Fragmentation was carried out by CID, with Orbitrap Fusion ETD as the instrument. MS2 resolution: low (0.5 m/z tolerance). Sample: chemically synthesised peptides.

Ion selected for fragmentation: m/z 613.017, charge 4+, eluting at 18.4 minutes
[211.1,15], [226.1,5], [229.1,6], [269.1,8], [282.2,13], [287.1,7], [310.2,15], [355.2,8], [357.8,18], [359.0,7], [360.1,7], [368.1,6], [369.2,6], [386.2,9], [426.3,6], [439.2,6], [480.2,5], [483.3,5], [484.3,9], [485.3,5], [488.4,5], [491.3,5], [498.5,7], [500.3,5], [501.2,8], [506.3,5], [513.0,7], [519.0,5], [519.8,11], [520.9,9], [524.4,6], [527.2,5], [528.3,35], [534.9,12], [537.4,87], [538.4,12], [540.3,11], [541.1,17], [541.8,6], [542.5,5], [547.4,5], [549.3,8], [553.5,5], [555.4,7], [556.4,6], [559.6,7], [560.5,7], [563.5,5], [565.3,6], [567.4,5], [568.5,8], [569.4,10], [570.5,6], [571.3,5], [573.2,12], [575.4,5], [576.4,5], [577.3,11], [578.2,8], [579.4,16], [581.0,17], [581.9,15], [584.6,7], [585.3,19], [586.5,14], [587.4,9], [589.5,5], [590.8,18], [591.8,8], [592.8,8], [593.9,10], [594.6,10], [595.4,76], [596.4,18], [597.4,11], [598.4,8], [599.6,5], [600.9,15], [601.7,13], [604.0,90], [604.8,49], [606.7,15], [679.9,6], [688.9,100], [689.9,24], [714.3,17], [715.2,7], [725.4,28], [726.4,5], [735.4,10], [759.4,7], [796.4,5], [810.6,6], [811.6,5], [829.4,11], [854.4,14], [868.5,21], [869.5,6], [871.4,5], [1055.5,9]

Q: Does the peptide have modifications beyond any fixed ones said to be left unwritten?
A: Yes, it carries carbamidomethylation on C10 and oxidation on M15.

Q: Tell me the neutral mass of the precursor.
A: The calculation (m/z − 1.00728) × 4 returns 2448.039 Da.

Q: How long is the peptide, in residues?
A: A total of 22 residues.

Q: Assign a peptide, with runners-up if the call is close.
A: PAHNSHPTTC[+57.0215]SGEPM[+15.9949]DPEEIAR (confidence 0.99)

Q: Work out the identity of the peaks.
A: 357.8 y6++, 488.4 y4, 537.4 y9++, 541.1 b15+++, 579.4 b16+++, 595.4 b11++, 688.9 b13++, 714.3 y6, 715.2 y6 iso1, 829.4 y7, 868.5 b16++, 1055.5 y9-H2O

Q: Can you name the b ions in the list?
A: b11, b13, b15 and b16.

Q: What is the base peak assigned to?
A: m/z 688.9 is b13++: the first 13 residues (PAHNSHPTTCSGE), charge 2+.

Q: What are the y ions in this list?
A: y4, y6, y7 and y9.

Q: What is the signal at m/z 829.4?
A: The peak at m/z 829.4 is the ion y7, which here means the last 7 residues (DPEEIAR), charge 1+.